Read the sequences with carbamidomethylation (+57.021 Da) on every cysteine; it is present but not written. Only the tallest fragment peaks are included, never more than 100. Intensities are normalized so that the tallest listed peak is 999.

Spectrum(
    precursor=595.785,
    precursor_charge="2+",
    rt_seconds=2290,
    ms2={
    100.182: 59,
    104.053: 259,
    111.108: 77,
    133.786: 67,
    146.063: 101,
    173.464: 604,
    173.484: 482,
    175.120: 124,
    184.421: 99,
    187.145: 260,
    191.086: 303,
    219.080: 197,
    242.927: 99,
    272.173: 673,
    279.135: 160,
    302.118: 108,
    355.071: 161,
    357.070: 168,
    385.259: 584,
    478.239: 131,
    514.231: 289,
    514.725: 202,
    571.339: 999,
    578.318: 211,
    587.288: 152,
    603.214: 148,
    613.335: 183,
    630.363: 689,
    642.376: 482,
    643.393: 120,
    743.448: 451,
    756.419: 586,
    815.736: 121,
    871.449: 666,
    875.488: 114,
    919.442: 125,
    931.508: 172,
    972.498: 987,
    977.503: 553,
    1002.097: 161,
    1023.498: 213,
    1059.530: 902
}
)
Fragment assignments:
y(1): 175.120
y(2): 272.173
y(3): 385.259
y(4): 571.339
y(5): 642.376
y(6): 756.419
y(7): 871.449
y(8): 972.498
y(9): 1059.530
b(2): 219.080
y(8)-17^2: 478.239
b(3)-18: 302.118
b(6)-17: 603.214
a(2): 191.086
M immonium: 104.053
First choice: MSTDNAWLPR
Estimated confidence: near certain, 99%
PTMs: none
Elemental formula: C51H79N15O16S
Calculated monoisotopic mass: 1189.5550 Da
Species: Schizosaccharomyces japonicus
Measured neutral mass: 1189.555 Da
Cleavage: one end was not made by the enzyme
Residues the ladder does not order: none

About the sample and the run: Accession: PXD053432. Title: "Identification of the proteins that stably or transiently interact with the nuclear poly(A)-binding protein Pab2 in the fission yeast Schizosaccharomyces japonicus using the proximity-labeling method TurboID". Source organism: Schizosaccharomyces japonicus. Sample details: material: vegetative cells; genotype: Pab2-TurboID fusion; treatment: bait: Pab2-TurboID proximity labeling; extract: streptavidin enrichment of biotinylated proteins. Digested with trypsin. The peptide ions were fragmented by HCD; the mass spectrometer was Orbitrap Fusion.